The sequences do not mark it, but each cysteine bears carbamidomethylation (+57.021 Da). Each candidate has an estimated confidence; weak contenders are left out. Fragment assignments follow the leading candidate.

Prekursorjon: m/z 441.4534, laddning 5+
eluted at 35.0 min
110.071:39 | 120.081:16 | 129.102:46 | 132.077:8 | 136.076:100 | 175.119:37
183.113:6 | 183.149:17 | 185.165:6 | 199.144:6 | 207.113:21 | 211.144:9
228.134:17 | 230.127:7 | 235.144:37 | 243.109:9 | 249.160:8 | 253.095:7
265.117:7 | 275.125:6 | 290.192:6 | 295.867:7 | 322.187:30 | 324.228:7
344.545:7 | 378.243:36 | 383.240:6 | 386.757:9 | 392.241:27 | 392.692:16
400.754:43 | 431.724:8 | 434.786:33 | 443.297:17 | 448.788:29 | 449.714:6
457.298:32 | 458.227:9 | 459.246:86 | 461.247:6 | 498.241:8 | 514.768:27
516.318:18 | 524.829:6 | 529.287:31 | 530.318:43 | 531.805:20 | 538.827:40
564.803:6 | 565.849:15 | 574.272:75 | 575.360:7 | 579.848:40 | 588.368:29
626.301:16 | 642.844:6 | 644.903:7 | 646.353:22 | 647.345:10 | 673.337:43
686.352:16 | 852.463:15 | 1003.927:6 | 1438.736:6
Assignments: y1 +R at 175.119 | y2 +F at 322.187 | y3 +H at 459.246 | y3++ at 230.127 | y4 +D at 574.272 | y5 +V at 673.337 | y7++ +NQ at 458.227 | y8++ +L at 514.768 | b2++ +KK at 129.102 | b6++ at 400.754 | b7++ +I at 457.298 | b8++ +Y at 538.827 | b9++ +V at 588.368 | b10++ +L at 644.903 | y6-NH3++ at 392.692 | y7-NH3++ at 449.714 | b6-NH3++ at 392.241 | b7-NH3++ at 448.788 | b8-NH3++ at 530.318 | b9-NH3++ at 579.848 | internal LN at 228.134 | internal NQ at 243.109 | internal DH at 253.095 | internal HH at 275.125 | H immonium at 110.071 | F immonium at 120.081 | Y immonium at 136.076
Leading candidate: KKIRHHIYVLNQVDHFR, probability 0.99
Modifications: none; Chemical formula: C101H159N33O23; Theoretical neutral mass: 2202.2287 Da; Error: +0.9 ppm; Bond coverage: 11 of 16; Species: Homo sapiens; Residues whose order the peaks leave open: I3-H6, N11-Q12

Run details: Taxon: Homo sapiens. The proteins had been digested by trypsin. Spectra were acquired by HCD fragmentation.